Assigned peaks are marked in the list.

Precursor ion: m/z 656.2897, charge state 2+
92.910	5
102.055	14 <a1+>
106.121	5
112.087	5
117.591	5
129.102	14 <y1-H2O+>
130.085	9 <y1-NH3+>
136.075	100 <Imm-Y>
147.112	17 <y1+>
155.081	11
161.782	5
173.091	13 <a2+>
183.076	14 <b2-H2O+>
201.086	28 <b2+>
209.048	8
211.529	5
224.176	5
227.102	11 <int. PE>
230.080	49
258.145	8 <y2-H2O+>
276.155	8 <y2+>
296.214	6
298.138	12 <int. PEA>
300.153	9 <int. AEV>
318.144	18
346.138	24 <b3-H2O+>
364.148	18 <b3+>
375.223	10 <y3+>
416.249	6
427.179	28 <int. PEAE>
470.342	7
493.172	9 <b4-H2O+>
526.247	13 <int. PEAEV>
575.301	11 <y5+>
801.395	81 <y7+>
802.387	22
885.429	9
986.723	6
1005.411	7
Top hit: EAYM[Oxidation]PEAEVEK
Estimated probability: 0.99
Formula: C56H86N12O22S
Measured neutral mass: 1310.565 Da
Order not shown by the fragments: E1-A2, P5-E6, A7-E8

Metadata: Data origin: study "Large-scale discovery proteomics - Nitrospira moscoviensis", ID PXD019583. Species: Nitrospira moscoviensis. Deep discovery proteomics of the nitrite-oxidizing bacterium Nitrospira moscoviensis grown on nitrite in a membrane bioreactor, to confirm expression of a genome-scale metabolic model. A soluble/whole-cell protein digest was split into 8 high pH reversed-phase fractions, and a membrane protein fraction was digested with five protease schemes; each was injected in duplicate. Experimental condition: run type: fraction series; strain: M-1; genome: NZ_CP011801.1; material: cells; medium: NOB mineral salts medium with nitrite; setting: membrane bioreactor, steady state; extract: soluble protein fraction, high pH reversed-phase fractionated; fraction: high pH fraction 1. For digestion, trypsin was used. Mass spectrometer: Q Exactive.